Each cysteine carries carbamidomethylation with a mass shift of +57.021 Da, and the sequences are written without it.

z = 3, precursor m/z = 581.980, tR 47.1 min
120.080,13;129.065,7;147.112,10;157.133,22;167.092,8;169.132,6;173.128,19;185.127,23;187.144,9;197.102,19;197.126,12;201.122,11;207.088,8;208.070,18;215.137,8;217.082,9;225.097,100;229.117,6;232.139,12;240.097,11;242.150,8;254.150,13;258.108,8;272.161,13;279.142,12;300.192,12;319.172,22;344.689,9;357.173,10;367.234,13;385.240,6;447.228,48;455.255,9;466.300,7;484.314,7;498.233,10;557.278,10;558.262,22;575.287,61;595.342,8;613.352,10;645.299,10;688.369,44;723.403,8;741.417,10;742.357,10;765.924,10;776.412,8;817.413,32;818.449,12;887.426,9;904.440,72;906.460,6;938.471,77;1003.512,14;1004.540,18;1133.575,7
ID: LASIVEQVSELQQSGR (prob. 99%)
Modifications: none
Formula: C73H126N22O27
Calculated mass: 1742.9163 Da
Explained intensity: 60%
Bonds covered: 13 of 15
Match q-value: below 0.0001
Residues the ladder does not order: L1-A2, G15-R16
Labelled peaks:
157.133 a2+
173.128 int(SI-CO)
185.127 b2+
201.122 int(SI)
217.082 int(SE)
229.117 int(VE)
232.139 y2+
240.097 int(EQ-H2O)
242.150 int(LQ)
254.150 b3-H2O+
258.108 int(EQ)
272.161 b3+
279.142 y5-H2O++
300.192 int(SIV)
319.172 y3+
344.689 y6++
357.173 int(VEQ)
367.234 b4-H2O+
385.240 b4+
447.228 y4+
466.300 b5-H2O+
484.314 b5+
557.278 y5-H2O+
558.262 y5-NH3+
575.287 y5+
595.342 b6-H2O+
613.352 b6+
688.369 y6+
723.403 b7-H2O+
741.417 b7+
817.413 y7+
887.426 y8-NH3+
904.440 y8+
1003.512 y9+

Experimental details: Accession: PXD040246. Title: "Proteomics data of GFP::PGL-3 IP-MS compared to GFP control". Sampled organism(s): Caenorhabditis elegans. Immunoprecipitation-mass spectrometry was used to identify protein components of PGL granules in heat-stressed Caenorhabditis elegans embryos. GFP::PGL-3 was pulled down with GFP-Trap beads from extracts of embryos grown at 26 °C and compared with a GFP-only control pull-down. Sample conditions: material: embryos; treatment: heat stress (26 °C); extract: GFP-Trap immunoprecipitation. Digestion of the proteins employed trypsin. Spectra were acquired by HCD fragmentation; the instrument was Orbitrap Exploris 480.